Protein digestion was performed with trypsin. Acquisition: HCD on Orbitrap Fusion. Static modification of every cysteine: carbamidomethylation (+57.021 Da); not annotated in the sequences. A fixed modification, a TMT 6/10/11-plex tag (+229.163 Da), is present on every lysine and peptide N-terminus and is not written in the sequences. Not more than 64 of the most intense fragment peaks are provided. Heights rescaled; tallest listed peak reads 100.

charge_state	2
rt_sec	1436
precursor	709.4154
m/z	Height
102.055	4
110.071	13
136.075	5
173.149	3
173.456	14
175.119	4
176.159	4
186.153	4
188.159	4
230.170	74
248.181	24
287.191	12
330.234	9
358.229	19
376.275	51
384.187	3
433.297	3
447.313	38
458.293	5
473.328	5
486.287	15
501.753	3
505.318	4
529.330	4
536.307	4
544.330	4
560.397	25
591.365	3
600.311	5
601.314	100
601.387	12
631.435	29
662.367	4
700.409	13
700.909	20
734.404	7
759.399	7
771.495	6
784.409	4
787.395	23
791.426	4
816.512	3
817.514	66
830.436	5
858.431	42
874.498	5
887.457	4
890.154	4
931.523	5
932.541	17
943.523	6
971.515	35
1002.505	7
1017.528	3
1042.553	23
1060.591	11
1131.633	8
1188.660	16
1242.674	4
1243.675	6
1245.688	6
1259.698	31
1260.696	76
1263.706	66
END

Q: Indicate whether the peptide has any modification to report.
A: No modification to report.

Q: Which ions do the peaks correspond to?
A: y1 at 376.275, y2 at 447.313, y3 at 560.397, y4 at 631.435, y5 at 817.514, y6 at 932.541, y7 at 1060.591, y8 at 1131.633, b1 at 287.191, b2 at 358.229, b3 at 486.287, b4 at 601.314, b5 at 787.395, b6 at 858.431, b7 at 971.515, b8 at 1042.553, a2 at 330.234, a3 at 458.293, a5 at 759.399, a6 at 830.436, a7 at 943.523, parent-H2O++ at 700.409, intact tag at 230.170, parent-H2O++ isotope at 700.909

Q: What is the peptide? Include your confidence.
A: GAQDWALAK [very strong]

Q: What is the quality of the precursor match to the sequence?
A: The calculated value is m/z 709.4138, and the resulting error is +2.2 ppm.